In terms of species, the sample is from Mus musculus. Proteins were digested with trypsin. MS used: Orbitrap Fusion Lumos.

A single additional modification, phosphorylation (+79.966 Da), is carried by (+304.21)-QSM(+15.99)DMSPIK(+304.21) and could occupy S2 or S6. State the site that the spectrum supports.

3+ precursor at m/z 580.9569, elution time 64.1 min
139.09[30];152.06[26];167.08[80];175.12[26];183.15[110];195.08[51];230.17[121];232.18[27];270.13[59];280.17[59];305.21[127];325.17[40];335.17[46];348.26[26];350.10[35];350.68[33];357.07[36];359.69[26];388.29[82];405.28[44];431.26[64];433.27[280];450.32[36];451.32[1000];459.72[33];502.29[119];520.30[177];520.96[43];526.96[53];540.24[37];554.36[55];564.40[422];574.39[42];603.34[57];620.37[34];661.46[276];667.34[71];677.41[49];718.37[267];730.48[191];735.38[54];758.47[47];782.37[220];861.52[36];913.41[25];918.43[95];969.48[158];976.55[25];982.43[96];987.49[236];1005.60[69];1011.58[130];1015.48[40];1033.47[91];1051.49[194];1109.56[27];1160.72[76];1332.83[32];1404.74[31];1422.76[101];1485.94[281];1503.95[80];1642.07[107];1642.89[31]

The site that agrees with b2 at 520.30, b3 at 667.34 and b4 at 782.37 is S6 and not S2. Site = S6; peptide = (+304.21)-QSM(+15.99)DMS(+79.97)PIK(+304.21).

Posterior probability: 99%
Fragment ions:
305.21	tag ion
350.10	int. SM(+15.99)D
405.28	a1
431.26	y5-H3PO4^2+
433.27	b1
451.32	y1
502.29	b2-H2O
520.30	b2
564.40	y2
603.34	b3-CH4SO
661.46	y3
667.34	b3
718.37	b4-CH4SO
730.48	y4-H3PO4
782.37	b4
861.52	y5-H3PO4
913.41	b5
976.55	y6-H3PO4
982.43	b6-H3PO4